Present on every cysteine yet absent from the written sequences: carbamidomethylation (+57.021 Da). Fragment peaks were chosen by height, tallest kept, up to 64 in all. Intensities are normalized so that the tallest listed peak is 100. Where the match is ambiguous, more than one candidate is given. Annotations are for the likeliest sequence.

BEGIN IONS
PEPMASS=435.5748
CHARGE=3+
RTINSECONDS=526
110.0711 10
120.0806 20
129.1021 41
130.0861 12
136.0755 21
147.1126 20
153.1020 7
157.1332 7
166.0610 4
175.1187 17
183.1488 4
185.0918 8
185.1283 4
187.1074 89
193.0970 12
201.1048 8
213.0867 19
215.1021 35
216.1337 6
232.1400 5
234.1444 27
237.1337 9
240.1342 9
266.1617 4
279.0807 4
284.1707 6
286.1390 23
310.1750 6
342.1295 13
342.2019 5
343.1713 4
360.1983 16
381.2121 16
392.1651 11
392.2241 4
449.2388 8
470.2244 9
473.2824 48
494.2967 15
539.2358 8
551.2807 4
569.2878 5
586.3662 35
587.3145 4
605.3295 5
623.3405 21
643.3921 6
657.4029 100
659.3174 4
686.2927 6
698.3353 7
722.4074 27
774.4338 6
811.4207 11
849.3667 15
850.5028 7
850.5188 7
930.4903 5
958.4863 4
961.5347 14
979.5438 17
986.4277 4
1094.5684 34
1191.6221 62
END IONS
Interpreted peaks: 147.1126: y1 +K | 234.1444: y2 +S | 381.2121: y3 +F | 494.2967: y4 +L | 623.3405: y5 +E | 722.4074: y6 +V | 850.5028: y7 +K | 979.5438: y8 +E | 1094.5684: y9 +D | 1191.6221: y10 +P | 811.4207: b7 | 129.1021: y1-H2O | 130.0861: y1-NH3 | 216.1337: y2-H2O | 605.3295: y5-H2O | 961.5347: y8-H2O | 587.3145: y10-H2O²⁺ | 183.1488: a2 | 342.1295: int(PDE) | 342.2019: int(VEL) | 470.2244: int(PDEK) | 569.2878: int(PDEKV) | 698.3353: int(PDEKVE) | 120.0806: imm. F
Call: LPDEKVELFSK (prob. 0.99)
Modifications: none
Elemental formula: C60H97N13O19
Calculated monoisotopic mass: 1303.7024 Da
Backbone bonds with an ion: 10 of 10
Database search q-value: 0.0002
Measured neutral mass: 1303.703 Da
Stretches of unproven order: none

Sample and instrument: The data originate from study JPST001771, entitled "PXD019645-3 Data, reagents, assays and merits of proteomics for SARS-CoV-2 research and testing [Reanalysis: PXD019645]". The sample: material: cells. Enzyme: trypsin. Data acquired on Orbitrap Fusion Lumos.